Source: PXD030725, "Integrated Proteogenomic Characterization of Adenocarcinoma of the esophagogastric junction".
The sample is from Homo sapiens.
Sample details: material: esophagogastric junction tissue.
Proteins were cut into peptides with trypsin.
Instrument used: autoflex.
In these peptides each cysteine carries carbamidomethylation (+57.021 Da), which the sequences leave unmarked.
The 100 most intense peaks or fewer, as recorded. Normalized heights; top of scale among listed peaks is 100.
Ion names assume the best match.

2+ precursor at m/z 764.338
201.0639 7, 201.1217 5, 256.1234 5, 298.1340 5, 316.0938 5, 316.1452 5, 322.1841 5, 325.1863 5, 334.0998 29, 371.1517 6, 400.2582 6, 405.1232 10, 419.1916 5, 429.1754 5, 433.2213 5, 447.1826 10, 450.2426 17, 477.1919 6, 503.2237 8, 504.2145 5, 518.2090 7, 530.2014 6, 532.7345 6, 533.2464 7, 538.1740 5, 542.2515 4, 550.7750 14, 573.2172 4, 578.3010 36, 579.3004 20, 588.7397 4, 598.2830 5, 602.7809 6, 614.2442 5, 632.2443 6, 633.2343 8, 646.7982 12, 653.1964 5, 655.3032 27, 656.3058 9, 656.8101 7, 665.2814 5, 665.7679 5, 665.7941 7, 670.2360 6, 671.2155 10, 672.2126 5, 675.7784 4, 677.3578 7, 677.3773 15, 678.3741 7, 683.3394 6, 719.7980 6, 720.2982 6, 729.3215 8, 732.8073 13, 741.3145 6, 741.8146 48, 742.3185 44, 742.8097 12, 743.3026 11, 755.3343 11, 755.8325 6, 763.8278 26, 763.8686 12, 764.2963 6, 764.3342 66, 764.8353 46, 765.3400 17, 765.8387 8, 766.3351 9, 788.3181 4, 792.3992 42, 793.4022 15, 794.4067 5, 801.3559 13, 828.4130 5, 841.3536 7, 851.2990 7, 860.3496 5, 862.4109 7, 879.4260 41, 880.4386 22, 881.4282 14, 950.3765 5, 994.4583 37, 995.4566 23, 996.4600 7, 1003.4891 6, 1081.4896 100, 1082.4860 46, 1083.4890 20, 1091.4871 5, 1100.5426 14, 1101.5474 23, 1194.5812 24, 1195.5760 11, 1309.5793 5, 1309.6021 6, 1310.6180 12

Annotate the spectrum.
322.1841: y2, 450.2426: y3, 578.3010: y4, 677.3773: y5, 792.3992: y6, 879.4260: y7, 994.4583: y8, 1081.4896: y9, 1194.5812: y10, 1309.6021: y11, 655.3032: y11(2+), 334.0998: b2, 447.1826: b3, 851.2990: b7, 950.3765: b8, 433.2213: y3-NH3, 862.4109: y7-NH3, 532.7345: y9-NH3(2+), 646.7982: y11-NH3(2+), 316.0938: b2-H2O, 429.1754: b3-H2O, 419.1916: a3, 755.3343: p-H2O(2+), 764.3342: p(2+), 201.1217: int IS, 405.1232: int SDSD, 579.3004: y4 13C, 755.8325: p-H2O(2+) 13C, 764.8353: p(2+) 13C, 765.3400: p(2+) 13C2, 765.8387: p(2+) 13C3, 793.4022: y6 13C, 794.4067: y6 13C2, 995.4566: y8 13C, 996.4600: y8 13C2, 1082.4860: y9 13C, 1083.4890: y9 13C2, 1195.5760: y10 13C

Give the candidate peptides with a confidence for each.
- W[Dioxidation]DISDSDVQQFR (confidence 90%)